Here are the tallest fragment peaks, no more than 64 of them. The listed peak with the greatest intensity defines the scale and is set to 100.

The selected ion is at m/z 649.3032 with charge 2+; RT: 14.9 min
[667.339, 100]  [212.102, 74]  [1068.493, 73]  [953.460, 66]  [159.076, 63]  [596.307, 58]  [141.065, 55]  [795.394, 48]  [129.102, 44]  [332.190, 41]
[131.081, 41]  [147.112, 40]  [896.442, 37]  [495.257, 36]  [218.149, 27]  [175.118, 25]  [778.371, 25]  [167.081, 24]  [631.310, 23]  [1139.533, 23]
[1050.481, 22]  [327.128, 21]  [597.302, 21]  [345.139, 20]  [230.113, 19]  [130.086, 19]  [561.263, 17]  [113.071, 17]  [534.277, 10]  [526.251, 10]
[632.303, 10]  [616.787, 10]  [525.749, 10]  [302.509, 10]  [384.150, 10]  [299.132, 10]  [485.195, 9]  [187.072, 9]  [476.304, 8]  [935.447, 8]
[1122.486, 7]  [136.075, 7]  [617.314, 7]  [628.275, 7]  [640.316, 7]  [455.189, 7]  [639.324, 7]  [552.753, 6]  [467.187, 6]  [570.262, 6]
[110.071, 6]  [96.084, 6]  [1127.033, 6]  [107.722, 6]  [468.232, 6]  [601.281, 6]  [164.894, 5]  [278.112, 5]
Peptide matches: {"GTAN(deam)GTQATYNAK": "99%"}
PTMs: deamidation on N4; Monoisotopic mass: 1296.5946 Da; Precursor error: -2.1 ppm; Intensity explained: 81%; Source protein: AP-2 complex subunit alpha (A0A7M7Q9L9); Residues: 694-706; Measured neutral mass: 1296.592 Da; Residues the ladder does not order: G1-T2
Peaks accounted for:
667.34 → y6
212.10 → b3-H2O
1068.49 → y10
953.46 → y9
159.08 → b2
596.31 → y5
141.07 → b2-H2O
795.39 → y7
129.10 → y1-H2O
332.19 → y3
131.08 → a2
147.11 → y1
896.44 → y8
495.26 → y4
218.15 → y2
778.37 → y7-NH3
1139.53 → y11
1050.48 → y10-H2O
327.13 → b4-H2O
345.14 → b4
230.11 → b3
130.09 → y1-NH3
561.26 → y11-H2O 2+
526.25 → y10-H2O 2+ iso1
525.75 → y10-H2O 2+
384.15 → b5-H2O
485.20 → b6-H2O
187.07 → int(AN(deam))
935.45 → y9-H2O
1122.49 → y11-NH3
136.08 → immonium Y
570.26 → y11 2+
468.23 → y9-H2O 2+
278.11 → int(YN)

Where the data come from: Taxonomy: Nasonia vitripennis. Protein cleavage by trypsin. The measurements were made on Q Exactive HF.